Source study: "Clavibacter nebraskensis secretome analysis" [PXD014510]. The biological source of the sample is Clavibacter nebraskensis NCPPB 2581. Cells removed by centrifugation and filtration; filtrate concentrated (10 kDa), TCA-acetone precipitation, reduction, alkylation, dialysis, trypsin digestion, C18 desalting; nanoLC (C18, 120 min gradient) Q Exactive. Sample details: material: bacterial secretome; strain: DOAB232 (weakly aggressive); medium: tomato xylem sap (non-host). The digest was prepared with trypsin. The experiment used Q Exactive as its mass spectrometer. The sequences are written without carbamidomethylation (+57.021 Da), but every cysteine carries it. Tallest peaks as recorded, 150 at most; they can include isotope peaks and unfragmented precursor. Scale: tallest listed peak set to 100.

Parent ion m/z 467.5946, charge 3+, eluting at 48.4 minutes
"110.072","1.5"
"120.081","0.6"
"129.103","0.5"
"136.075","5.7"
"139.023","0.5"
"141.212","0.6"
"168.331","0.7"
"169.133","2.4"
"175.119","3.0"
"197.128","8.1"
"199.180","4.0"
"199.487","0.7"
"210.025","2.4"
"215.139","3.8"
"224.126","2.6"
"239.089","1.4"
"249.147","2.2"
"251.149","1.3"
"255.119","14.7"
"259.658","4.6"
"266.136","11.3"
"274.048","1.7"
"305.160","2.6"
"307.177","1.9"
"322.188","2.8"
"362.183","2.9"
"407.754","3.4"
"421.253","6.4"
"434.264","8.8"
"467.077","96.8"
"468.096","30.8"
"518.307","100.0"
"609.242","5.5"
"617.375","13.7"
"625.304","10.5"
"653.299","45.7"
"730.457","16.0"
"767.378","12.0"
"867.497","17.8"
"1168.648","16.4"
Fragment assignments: y1+ +R at 175.119; y2+ +F at 322.188; y3+ +V at 421.253; y4+ +P at 518.307; y4++ at 259.658; y5+ +V at 617.375; y6+ +L at 730.457; y7++ +H at 434.264; y2-NH3+ at 305.160; b5-H2O+ at 653.299; b6-NH3+ at 767.378; a2+ at 215.139; internal VP-CO at 169.133; internal VP at 197.128; internal HL at 251.149; imm. H at 110.072; imm. F at 120.081; imm. Y at 136.075
Best match: ELYQHLVPVFR, 99%
Mass error: +0.5 ppm | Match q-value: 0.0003 | Species: Clavibacter nebraskensis | Precursor neutral mass: 1399.762 Da